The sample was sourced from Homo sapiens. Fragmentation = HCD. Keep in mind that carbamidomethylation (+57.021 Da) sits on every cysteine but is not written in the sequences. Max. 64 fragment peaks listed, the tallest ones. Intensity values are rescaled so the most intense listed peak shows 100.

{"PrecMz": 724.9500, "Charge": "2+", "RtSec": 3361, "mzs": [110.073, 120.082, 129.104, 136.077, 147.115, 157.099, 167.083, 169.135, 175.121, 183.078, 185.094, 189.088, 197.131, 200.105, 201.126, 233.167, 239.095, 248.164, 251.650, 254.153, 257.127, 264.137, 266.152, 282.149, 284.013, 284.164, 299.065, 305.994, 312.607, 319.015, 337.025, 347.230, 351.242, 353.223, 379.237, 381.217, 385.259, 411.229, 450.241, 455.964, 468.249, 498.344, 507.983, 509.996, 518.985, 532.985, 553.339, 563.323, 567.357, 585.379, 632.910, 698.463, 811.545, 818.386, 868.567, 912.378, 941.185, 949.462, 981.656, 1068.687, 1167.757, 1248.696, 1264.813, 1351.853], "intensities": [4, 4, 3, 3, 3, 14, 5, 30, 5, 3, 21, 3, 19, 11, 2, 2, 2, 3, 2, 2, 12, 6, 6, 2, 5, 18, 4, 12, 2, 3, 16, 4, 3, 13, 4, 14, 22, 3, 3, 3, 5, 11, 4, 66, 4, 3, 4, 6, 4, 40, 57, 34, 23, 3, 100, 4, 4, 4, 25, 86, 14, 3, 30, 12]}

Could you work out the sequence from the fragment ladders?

The 2+ precursor at m/z 724.9500 corresponds to a neutral mass of 1447.885 Da.

From a start of water plus a proton (19.018), the y ions read from the C-terminal end:
y1 175.121: +156.103 = R
y3 385.259: +210.138 = possibly L/I + P
y4 498.344: +113.085 = L/I
y5 585.379: +87.035 = S
y6 698.463: +113.084 = L/I
y7 811.545: +113.082 = L/I
y8 868.567: +57.022 = G
y9 981.656: +113.089 = L/I
y10 1068.687: +87.031 = S
y11 1167.757: +99.070 = V
y12 1264.813: +97.056 = P
y13 1351.853: +87.040 = S
Between the last y ion and the whole peptide (MH+): 97.04 = P

b-ion series, N-terminus onward, starting at 1.007 (a proton):
b2 185.094: +184.087 = possibly P + S
b3 282.149: +97.055 = P
b4 381.217: +99.068 = V
b5 468.249: +87.032 = S

What the steps support is PSPVSLGLLSL[gap 210.138]R; they leave the rest open. Read L as L or I.

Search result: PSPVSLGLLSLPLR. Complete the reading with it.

210.138 Da is PL, whose residues add up to 210.137.
The peptide's calculated mass is 1447.876 Da.

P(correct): 99%
Peak assignments: 157.099 a2, 167.083 b2-H2O, 169.135 internal PV-CO, 175.121 y1, 185.094 b2, 197.131 internal PV, 201.126 internal SL, 254.153 a3, 264.137 b3-H2O, 266.152 internal SPV-H2O, 282.149 b3, 284.164 internal SPV, 353.223 a4, 381.217 b4, 385.259 y3, 450.241 b5-H2O, 468.249 b5, 498.344 y4, 563.323 b6-H2O, 567.357 internal PVSLGL, 585.379 y5, 632.910 y12++, 698.463 y6, 811.545 y7, 868.567 y8, 981.656 y9, 1068.687 y10, 1167.757 y11, 1264.813 y12, 1351.853 y13